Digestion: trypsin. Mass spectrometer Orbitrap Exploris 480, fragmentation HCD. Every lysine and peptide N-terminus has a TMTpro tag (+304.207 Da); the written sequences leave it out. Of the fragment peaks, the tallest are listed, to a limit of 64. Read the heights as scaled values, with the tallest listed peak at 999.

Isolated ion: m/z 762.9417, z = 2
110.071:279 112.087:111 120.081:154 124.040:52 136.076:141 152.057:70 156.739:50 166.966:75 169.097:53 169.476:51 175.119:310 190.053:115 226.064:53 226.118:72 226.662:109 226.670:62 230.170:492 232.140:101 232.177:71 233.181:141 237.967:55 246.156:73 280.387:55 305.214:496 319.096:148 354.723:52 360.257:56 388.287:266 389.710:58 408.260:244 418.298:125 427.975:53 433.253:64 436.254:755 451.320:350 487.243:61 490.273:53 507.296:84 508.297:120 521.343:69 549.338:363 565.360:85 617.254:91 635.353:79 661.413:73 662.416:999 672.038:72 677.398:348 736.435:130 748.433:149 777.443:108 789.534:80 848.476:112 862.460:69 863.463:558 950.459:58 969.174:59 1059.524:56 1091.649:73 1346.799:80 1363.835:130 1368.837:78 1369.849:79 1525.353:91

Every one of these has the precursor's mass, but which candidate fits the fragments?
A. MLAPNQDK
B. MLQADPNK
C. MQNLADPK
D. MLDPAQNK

B, peptide MLQADPNK. b and y ions that find a matching peak: 3 for A, 10 for B, 2 for C and 4 for D.

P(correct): 99%
Marked peaks: 305.214 is tag ion | 408.260 is a1 | 436.254 is b1 | 451.320 is y1 | 521.343 is a2 | 549.338 is b2 | 565.360 is y2 | 662.416 is y3 | 677.398 is b3 | 748.433 is b4 | 777.443 is y4 | 848.476 is y5 | 863.463 is b5